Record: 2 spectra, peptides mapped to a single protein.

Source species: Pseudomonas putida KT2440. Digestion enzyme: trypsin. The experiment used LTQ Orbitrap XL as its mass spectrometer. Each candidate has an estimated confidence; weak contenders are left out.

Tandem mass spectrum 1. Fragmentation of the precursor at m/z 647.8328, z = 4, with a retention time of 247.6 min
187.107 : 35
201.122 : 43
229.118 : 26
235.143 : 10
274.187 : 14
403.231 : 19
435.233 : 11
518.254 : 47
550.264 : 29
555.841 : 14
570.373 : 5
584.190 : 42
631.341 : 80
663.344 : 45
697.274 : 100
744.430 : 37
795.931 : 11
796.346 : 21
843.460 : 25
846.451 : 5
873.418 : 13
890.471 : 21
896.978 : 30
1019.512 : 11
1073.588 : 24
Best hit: HDSDELVTTFELKTEVLLDEVR
Confidence: 99%
Identified fragments:
ion	m/z
int(VT)	201.12
int(EV)	229.12
y2	274.19
y3	403.23
y4	518.25
b5	584.19
y5	631.34
b6	697.27
y6	744.43
y13++	795.93
b7	796.35
y14++	846.45
b15++	873.42
y15++	896.98
y9	1073.59

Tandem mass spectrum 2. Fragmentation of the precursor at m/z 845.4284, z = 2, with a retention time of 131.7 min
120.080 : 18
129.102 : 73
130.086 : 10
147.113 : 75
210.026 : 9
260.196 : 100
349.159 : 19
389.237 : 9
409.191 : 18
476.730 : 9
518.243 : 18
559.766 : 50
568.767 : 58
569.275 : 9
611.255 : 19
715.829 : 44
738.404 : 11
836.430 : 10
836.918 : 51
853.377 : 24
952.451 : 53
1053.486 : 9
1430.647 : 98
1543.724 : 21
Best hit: RHDSDELVTTFELK
Confidence: 99%
Identified fragments:
ion	m/z
imm(F)	120.08
y1-H2O	129.10
y1-NH3	130.09
y1	147.11
y2	260.20
y3	389.24
b3	409.19
b8++	476.73
b9-H2O++	518.24
b10-H2O++	568.77
b5	611.26
b12++	715.83
y6	738.40
precursor-H2O++	836.43
precursor-NH3++	836.92
b7	853.38
b8	952.45
b9	1053.49
b12	1430.65
b13	1543.72

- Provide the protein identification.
  Aconitate hydratase B (acnB, Q88KF1).

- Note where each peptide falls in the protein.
  RHDSDELVTTFELK (318-331), HDSDELVTTFELKTEVLLDEVR (319-340).

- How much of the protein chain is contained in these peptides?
  Sequence coverage: 23/869 residues, 3%.